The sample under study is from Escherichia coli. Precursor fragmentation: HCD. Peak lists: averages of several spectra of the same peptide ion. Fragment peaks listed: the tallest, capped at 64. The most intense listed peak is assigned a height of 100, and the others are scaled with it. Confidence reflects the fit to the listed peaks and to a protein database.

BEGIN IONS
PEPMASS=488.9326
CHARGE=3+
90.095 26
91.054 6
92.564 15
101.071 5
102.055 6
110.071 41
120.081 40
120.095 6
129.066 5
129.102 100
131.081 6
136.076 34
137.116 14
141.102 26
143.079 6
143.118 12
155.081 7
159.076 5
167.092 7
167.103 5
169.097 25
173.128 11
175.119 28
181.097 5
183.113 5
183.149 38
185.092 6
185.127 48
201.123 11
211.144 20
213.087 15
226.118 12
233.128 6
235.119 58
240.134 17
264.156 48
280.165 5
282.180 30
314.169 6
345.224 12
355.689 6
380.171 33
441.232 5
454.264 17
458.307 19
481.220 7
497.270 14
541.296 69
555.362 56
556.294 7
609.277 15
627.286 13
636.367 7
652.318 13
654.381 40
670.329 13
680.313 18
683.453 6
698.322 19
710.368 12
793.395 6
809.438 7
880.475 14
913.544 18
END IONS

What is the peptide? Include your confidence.
HPYTQALLSATPR[Label:13C(6)15N(4)] [0.99]

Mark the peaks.
m/z 101.071: immonium Q
m/z 110.071: immonium H
m/z 136.076: immonium Y
m/z 183.113: y3-H2O^2
m/z 185.127: y1
m/z 235.119: b2
m/z 282.180: y2
m/z 380.171: b3-H2O
m/z 454.264: y4
m/z 481.220: b4-H2O
m/z 541.296: y5
m/z 609.277: b5-H2O
m/z 627.286: b5
m/z 636.367: y6-H2O
m/z 654.381: y6
m/z 670.329: a6
m/z 680.313: b6-H2O
m/z 698.322: b6
m/z 793.395: b7-H2O

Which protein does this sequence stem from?
Dipeptide transport ATP-binding protein DppF (dppF, P37313), residues 255 to 267.

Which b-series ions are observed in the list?
b2, b5 and b6.

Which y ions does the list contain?
y1, y2, y4, y5 and y6.